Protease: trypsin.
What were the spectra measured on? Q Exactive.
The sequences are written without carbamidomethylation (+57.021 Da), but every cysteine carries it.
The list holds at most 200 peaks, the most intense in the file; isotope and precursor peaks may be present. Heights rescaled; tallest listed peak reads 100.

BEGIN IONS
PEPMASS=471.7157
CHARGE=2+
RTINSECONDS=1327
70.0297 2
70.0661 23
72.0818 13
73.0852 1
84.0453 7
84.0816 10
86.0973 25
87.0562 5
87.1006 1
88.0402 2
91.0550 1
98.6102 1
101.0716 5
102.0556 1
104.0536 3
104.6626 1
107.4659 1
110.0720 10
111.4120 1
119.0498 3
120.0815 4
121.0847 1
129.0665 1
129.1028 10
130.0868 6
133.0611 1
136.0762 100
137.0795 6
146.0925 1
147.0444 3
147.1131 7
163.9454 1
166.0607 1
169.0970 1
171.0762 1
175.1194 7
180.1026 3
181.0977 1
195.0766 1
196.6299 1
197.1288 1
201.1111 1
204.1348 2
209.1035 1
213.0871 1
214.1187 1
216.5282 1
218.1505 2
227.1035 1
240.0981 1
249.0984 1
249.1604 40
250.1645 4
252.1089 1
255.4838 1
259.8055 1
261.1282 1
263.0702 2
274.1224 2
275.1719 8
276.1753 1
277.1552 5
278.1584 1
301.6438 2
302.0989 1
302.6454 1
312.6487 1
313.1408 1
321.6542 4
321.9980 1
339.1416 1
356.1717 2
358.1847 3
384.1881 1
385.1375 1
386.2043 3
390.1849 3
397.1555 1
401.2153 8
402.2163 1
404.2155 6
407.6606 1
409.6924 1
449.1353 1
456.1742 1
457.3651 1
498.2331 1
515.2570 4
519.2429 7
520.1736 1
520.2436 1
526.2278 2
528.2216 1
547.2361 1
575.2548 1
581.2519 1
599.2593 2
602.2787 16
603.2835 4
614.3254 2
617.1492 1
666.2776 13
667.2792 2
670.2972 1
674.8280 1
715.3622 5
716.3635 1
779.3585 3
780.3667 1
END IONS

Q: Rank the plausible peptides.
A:
1. YLM[Oxidation]DEGAK [99%]

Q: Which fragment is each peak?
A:
84.0453	imm(E-18)
84.0816	imm(K-17)
86.0973	imm(L/I)
87.1006	imm(L/I) iso1
88.0402	imm(D)
101.0716	int GA-28
102.0556	imm(E)
104.0536	imm(M)
129.0665	int GA
129.1028	y1-18
130.0868	y1-17
136.0762	imm(Y)
137.0795	imm(Y) iso1
147.1131	y1
218.1505	y2
249.1604	a2
250.1645	a2 iso1
261.1282	int LM[Oxidation]
263.0702	int M[Oxidation]D
275.1719	y3
276.1753	y3 iso1
277.1552	b2
278.1584	b2 iso1
302.0989	int DEG
358.1847	y7-64^2+
386.2043	y4-18
390.1849	y7^2+
404.2155	y4
449.1353	int M[Oxidation]DEG
519.2429	y5
520.2436	y5 iso1
602.2787	y6-64
603.2835	y6-64 iso1
666.2776	y6
667.2792	y6 iso1
715.3622	y7-64
716.3635	y7-64 iso1
779.3585	y7
780.3667	y7 iso1

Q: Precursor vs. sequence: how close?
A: The computed m/z is 471.7155; the error is therefore +0.4 ppm.

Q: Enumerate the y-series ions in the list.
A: y1, y2, y3, y4, y5, y6 and y7.

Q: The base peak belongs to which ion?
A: m/z 136.0762: imm(Y), the immonium ion of tyrosine.

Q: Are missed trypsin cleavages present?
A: None were missed.